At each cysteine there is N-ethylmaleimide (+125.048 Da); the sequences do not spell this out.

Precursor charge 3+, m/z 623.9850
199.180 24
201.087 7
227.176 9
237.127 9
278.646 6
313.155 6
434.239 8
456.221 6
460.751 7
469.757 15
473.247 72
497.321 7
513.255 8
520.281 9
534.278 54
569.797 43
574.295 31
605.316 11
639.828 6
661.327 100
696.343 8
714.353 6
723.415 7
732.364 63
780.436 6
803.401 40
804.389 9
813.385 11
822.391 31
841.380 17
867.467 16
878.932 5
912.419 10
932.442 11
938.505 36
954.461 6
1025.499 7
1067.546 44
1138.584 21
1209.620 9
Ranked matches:
  LINRPEGSAEAASTPNSR - 99%
Elemental formula: C76H128N26O29
Calculated mass: 1868.9341 Da
Bonds covered: 12 of 17
Specificity: one end was not made by the enzyme
Order not fixed by the main ion series: N3-R4, P5-E6, P15-R18
Peaks accounted for:
y4 473.247
y4 2+ 237.127
y5 574.295
y6 661.327
y7 732.364
y8 803.401
y9 932.442
y16 2+ 822.391
y17 2+ 878.932
b2 227.176
b4 497.321
b6 723.415
b7 780.436
b8 867.467
b8 2+ 434.239
b9 938.505
b9 2+ 469.757
b10 1067.546
b10 2+ 534.278
b11 1138.584
b11 2+ 569.797
b12 1209.620
b12 2+ 605.316
y4-NH3 456.221
y5-H2O 2+ 278.646
y7-H2O 714.353
y16-H2O 2+ 813.385
b9-H2O 2+ 460.751
b13-H2O 2+ 639.828
a2 199.180
int(AE) 201.087

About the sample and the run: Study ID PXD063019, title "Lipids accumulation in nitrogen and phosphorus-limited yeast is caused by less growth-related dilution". Species in the dataset: Yarrowia lipolytica and Rhodotorula toruloides. Conditions of this sample: strain: IFO0880; material: cells; method: label-free data-dependent acquisition, Orbitrap Fusion Lumos. Digestion was done with trypsin. Fragmentation | HCD.